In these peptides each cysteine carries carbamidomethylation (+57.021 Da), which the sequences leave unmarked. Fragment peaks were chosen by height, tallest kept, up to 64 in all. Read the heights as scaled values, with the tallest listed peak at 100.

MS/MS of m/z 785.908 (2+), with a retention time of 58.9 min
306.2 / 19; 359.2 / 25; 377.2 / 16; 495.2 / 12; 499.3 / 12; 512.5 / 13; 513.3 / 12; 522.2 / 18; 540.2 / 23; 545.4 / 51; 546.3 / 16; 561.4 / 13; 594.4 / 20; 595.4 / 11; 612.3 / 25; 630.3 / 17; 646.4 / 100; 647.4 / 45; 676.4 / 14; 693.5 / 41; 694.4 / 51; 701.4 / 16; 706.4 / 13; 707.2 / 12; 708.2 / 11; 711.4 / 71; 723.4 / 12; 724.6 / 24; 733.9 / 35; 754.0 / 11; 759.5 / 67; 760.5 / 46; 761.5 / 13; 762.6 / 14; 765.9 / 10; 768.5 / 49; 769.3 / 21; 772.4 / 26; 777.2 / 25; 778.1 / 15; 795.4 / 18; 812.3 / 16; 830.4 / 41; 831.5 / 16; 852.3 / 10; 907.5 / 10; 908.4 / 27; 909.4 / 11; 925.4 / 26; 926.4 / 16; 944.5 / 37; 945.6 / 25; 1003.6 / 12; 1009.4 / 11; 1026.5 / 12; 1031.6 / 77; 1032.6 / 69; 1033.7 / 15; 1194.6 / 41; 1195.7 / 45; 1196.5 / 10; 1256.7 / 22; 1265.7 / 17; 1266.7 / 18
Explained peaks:
359.2 y3
545.4 y5
646.4 y6
759.5 y7
830.4 y8
944.5 y9
1031.6 y10
1194.6 y11
1265.7 y12
306.2 b3
377.2 b4
540.2 b5
812.3 b8
925.4 b9
1026.5 b10
522.2 b5-H2O
723.4 b7-H2O
795.4 b8-NH3
907.5 b9-H2O
908.4 b9-NH3
1009.4 b10-NH3
546.3 y5 iso1
647.4 y6 iso1
831.5 y8 iso1
909.4 b9-NH3 iso1
926.4 b9 iso1
945.6 y9 iso1
Leading candidate: TGFAYSNAITGEALR (0.99)
Modified residues: none
Calculated monoisotopic mass: 1569.7787 Da
Matched intensity: 48%
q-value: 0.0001
Residues the ladder does not order: T1-F3, G11-E12, A13-R15

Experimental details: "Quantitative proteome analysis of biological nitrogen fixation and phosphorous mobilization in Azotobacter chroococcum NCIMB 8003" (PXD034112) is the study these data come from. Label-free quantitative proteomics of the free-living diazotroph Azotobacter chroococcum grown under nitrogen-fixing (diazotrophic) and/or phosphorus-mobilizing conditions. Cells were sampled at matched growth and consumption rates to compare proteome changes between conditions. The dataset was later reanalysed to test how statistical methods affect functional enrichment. Sample conditions: organism: Azotobacter chroococcum; strain: NCIMB 8003; material: cells. The protein sample was treated with trypsin for digestion. The instrument was Orbitrap Fusion, and the fragmentation method was CID. MS2 resolution: low (0.5 m/z tolerance).